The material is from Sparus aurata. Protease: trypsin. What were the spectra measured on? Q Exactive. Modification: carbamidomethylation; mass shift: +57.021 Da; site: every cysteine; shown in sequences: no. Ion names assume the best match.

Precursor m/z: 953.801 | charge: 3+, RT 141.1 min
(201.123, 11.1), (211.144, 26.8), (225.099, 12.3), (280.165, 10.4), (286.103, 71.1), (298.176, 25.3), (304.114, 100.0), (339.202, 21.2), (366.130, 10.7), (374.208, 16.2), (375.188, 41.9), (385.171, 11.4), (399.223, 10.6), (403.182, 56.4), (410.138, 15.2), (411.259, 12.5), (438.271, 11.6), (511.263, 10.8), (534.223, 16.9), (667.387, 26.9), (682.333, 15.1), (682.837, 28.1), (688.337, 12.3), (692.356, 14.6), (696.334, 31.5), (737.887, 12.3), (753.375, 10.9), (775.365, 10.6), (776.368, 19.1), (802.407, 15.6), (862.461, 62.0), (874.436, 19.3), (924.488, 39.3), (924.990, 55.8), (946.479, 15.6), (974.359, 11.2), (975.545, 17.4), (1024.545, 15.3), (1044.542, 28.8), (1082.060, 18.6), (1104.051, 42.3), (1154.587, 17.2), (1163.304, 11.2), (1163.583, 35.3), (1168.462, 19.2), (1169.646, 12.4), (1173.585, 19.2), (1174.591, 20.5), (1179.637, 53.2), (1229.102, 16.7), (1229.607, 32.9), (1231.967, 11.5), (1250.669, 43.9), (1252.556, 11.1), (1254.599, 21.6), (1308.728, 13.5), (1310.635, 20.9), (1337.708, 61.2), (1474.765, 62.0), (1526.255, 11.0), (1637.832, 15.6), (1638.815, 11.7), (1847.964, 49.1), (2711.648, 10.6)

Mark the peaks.
* 201.123 = internal-SL
* 211.144 = internal-LP
* 225.099 = internal-HS
* 286.103 = b3-H2O
* 304.114 = b3
* 366.130 = internal-YDS
* 374.208 = internal-PLY
* 375.188 = a4
* 385.171 = b4-H2O
* 403.182 = b4
* 410.138 = internal-MYD
* 511.263 = internal-PLYH
* 534.223 = b5
* 692.356 = y6
* 737.887 = y14++
* 862.461 = y8
* 924.488 = y17++
* 924.990 = y17++ isotope
* 975.545 = y9
* 1024.545 = y19++
* 1082.060 = y20++
* 1154.587 = y21-H2O++
* 1163.583 = y21++
* 1179.637 = y11
* 1250.669 = y12
* 1337.708 = y13
* 1474.765 = y14
* 1637.832 = y15
* 1847.964 = y17

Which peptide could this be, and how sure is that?
- STDVMYDSLPLYHSAGFIGITSTIDR [0.99]
Probable second peptide in the scan: SPILFLHSEDDHLVPIQVAEQMHEVAVSAQNAER (4+, m/z 953.23): b3 298.176, b4 411.259, y6 688.337, y7 775.365, y8 874.436, y10 1044.542, y11 1173.585, b11 1254.599